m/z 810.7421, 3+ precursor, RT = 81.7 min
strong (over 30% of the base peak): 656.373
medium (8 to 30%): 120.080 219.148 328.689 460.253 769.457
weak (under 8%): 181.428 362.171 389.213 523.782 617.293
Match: VFDFC[Carbamidomethyl]SHILNVEEALPVAGNAK 90%
Error: -0.2 ppm | Backbone bonds with an ion: 6 of 21 | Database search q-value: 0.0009 | Precursor neutral mass: 2429.204 Da | Order taken from the database: V1-D3, F4-N10, V11-A14, P16-V17, G19-K22
Fragment matches: 656.37 y7, 219.15 a2, 460.25 y5, 120.08 imm. F, 328.69 y7^2+, 769.46 y8, 362.17 b3, 617.29 b10^2+, 389.21 y4

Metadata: The sample: organism: Medusavirus; material: purified virus particles; extract: whole virion proteins, tryptic digest; genome: AP018495. Proteins were subjected to digestion with trypsin. Instrument | Q Exactive Plus.